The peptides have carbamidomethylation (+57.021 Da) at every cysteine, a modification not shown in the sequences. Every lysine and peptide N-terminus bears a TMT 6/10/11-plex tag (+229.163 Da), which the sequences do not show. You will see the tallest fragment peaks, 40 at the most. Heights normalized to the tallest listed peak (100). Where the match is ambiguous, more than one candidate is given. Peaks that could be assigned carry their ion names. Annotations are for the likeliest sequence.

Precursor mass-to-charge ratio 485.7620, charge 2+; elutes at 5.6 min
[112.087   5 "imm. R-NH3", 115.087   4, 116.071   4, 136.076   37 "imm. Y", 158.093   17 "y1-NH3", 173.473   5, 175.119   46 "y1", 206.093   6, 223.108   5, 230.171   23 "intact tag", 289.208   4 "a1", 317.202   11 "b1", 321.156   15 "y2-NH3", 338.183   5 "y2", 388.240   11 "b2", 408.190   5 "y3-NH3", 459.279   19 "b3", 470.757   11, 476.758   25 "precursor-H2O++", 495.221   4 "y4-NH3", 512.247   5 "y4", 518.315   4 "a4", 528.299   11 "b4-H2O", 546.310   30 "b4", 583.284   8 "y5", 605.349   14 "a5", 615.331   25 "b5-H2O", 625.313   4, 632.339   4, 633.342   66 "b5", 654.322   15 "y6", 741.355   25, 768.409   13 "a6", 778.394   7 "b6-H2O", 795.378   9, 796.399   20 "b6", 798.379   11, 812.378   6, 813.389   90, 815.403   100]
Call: SAASSYR
Chance of being right: 0.99
Modifications: only the fixed ones; Formula: C38[13C]4H68N11[15N]O14; Precursor error: +1.2 ppm; Matched intensity: 61%; Cleavages seen: 6 of 6; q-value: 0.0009; Source protein: CUB domain-containing protein (CHLRE_02g094600v5, A0A2K3E1H0); Taxon: Chlamydomonas reinhardtii; Precursor neutral mass: 969.509 Da

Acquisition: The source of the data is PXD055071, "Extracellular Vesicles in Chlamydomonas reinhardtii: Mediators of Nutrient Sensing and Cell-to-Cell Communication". Sample organism: Chlamydomonas reinhardtii. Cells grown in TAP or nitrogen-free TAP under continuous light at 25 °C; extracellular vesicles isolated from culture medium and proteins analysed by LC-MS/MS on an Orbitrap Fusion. Sample details: material: extracellular vesicles from culture medium. Protein digestion was performed with trypsin. Instrument: Orbitrap Fusion, HCD.